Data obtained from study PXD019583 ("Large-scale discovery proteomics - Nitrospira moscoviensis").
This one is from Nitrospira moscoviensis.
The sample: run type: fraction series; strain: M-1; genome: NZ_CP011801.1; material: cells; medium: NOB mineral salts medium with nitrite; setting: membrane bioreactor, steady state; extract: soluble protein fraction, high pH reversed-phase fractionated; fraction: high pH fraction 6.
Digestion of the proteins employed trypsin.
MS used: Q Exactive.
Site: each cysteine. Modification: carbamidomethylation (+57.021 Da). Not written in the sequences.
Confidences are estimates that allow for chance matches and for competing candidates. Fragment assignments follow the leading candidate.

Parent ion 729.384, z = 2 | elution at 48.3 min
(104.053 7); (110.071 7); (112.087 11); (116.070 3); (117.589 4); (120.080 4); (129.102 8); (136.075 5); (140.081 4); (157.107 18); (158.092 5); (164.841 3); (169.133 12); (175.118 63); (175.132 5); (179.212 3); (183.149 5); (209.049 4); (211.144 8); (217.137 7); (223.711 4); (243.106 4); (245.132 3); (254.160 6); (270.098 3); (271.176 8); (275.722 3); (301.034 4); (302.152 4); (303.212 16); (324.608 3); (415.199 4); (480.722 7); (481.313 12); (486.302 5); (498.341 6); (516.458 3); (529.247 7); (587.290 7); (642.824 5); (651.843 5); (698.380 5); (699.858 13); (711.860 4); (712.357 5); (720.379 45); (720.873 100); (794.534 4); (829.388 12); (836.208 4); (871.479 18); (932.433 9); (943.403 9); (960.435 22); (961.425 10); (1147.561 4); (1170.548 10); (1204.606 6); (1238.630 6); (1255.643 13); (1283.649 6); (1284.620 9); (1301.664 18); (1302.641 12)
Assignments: 104.053 imm. M; 112.087 imm. R-NH3; 120.080 imm. F; 157.107 y1-H2O; 158.092 y1-NH3; 175.118 y1; 183.149 internal-PL-CO; 211.144 internal-PL; 243.106 internal-GGQ; 254.160 b2; 271.176 y2-NH3; 415.199 b8++; 480.722 b9++; 481.313 y4-NH3; 498.341 y4; 529.247 b10++; 587.290 b5; 642.824 y12-NH3++; 720.379 precursor-H2O++; 720.873 precursor-NH3++; 829.388 b8; 871.479 y8; 932.433 a9; 943.403 b9-NH3; 960.435 b9; 1204.606 y11; 1283.649 b12; 1284.620 y12-NH3; 1301.664 y12
ID: RPGFEGGQMPLIR, confident, 99%
Chemical formula: C64H104N20O17S
Theoretical neutral mass: 1456.7609 Da
Share of listed intensity explained: 68%
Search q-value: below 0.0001
Source protein: Large ribosomal subunit protein uL15 (rplO, A0A0K2G9M5)
Protein positions: 47-59
Protein's organism: Nitrospira moscoviensis